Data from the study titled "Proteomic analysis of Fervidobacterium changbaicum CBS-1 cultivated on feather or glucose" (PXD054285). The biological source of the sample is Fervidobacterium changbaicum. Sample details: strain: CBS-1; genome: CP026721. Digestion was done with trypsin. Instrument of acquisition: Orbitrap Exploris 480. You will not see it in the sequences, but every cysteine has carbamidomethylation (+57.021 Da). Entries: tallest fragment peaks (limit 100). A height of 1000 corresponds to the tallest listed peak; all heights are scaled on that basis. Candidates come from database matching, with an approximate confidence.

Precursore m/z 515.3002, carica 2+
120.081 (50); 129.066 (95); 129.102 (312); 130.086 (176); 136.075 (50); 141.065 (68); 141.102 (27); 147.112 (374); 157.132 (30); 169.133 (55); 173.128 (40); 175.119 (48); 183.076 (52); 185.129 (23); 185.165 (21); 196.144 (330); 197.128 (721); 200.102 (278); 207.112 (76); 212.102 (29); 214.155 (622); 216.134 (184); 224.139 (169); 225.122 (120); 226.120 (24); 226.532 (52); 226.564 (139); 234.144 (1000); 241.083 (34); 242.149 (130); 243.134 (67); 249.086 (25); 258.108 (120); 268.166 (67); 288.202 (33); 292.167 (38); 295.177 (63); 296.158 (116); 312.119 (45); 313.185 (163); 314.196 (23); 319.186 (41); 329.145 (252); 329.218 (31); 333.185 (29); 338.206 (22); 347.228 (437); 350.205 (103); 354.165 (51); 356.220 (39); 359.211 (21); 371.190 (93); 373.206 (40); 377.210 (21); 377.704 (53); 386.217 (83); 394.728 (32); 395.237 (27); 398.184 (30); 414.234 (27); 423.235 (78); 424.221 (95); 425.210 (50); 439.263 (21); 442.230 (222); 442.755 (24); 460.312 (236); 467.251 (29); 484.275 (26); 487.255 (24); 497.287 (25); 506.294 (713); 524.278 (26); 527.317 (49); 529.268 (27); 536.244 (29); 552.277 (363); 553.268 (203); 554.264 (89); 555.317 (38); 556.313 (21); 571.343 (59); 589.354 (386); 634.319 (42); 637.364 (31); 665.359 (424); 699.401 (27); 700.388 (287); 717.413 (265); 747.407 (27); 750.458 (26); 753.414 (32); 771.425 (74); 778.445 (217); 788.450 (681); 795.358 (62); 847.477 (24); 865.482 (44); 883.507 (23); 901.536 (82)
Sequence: QLAQEIISK
Match probability: 0.99
Monoisotopic mass: 1028.5866 Da
Precursor mass error: -0.7 ppm
Explained intensity: 73%
Backbone bonds with an ion: 8 of 8
From protein: Methyl-accepting chemotaxis protein (CBS1_00925, A0ABX5QQM5)
Location: 228-236
Species: Fervidobacterium changbaicum
Measured neutral mass: 1028.586 Da
Order taken from the database: none
Marked peaks:
147.112  y1
234.144  y2
347.228  y3
460.312  y4
589.354  y5
717.413  y6
359.211  y6(2+)
788.450  y7
394.728  y7(2+)
901.536  y8
242.149  b2
313.185  b3
129.102  y1-H2O
130.086  y1-NH3
216.134  y2-H2O
329.218  y3-H2O
571.343  y5-H2O
699.401  y6-H2O
700.388  y6-NH3
350.205  y6-H2O(2+)
771.425  y7-NH3
386.217  y7-NH3(2+)
442.755  y8-NH3(2+)
224.139  b2-H2O
225.122  b2-NH3
296.158  b3-NH3
423.235  b4-H2O
424.221  b4-NH3
552.277  b5-H2O
665.359  b6-H2O
778.445  b7-H2O
865.482  b8-H2O
214.155  a2
506.294  precursor-H2O(2+)
157.132  LA-CO internal
185.129  LA internal
200.102  AQ internal
243.134  EI internal
258.108  QE internal
329.145  AQE internal
338.206  EII-H2O internal
356.220  EII internal
371.190  QEI internal
442.230  LAQE internal
484.275  QEII internal